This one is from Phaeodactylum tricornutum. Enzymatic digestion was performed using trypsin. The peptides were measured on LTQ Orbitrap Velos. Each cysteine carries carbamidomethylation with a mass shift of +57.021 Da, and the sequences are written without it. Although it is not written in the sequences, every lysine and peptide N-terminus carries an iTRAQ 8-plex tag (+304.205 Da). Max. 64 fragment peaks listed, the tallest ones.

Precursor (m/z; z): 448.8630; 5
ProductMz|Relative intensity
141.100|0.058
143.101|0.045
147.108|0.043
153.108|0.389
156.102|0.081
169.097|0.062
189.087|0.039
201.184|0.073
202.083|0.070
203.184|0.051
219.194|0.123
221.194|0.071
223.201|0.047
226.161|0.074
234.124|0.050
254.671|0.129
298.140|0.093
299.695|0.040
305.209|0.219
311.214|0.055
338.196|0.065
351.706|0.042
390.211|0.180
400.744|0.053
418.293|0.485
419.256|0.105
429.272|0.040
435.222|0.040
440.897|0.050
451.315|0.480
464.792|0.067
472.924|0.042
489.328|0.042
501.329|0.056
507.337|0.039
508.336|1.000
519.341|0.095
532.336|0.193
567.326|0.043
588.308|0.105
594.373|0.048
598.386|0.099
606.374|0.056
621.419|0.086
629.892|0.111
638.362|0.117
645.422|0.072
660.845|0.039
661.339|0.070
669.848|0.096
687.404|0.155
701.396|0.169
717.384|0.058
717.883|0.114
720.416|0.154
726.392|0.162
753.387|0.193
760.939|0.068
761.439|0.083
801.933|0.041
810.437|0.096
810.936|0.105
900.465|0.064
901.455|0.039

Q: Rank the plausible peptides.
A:
1. LTSNFDAERIPAIGK	99%

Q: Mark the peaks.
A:
  508.336 y2
  418.293 b1
  451.315 y1
  305.209 tag ion
  726.392 b10++
  687.404 y10++
  720.416 b4
  254.671 y2++
  717.883 b10-NH3++
  629.892 y9++
  810.936 b12++ 13C
  669.848 b9++
  810.437 b12++
  519.341 b2
  621.419 y3
  761.439 y11++ 13C
  226.161 y1++
  661.339 b9-NH3++
  202.083 internal SN
  760.939 y11++
  169.097 internal PA
  717.384 b10-H2O++
  141.100 internal PA-CO
  606.374 b3
  501.329 b2-H2O
  311.214 y3++
  594.373 y8++
  801.933 b12-NH3++
  660.845 b9-H2O++
  189.087 internal TS

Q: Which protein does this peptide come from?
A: Acetyl-coa carboxylase (ACC1, B7G7S4), residues 1186 to 1200.

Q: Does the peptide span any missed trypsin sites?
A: 1 found, after R9.

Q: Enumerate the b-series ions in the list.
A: b1, b2, b3, b4, b9, b10 and b12.

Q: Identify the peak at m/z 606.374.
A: Assignment for m/z 606.374: b3, i.e. the first 3 residues (LTS), charge 1+.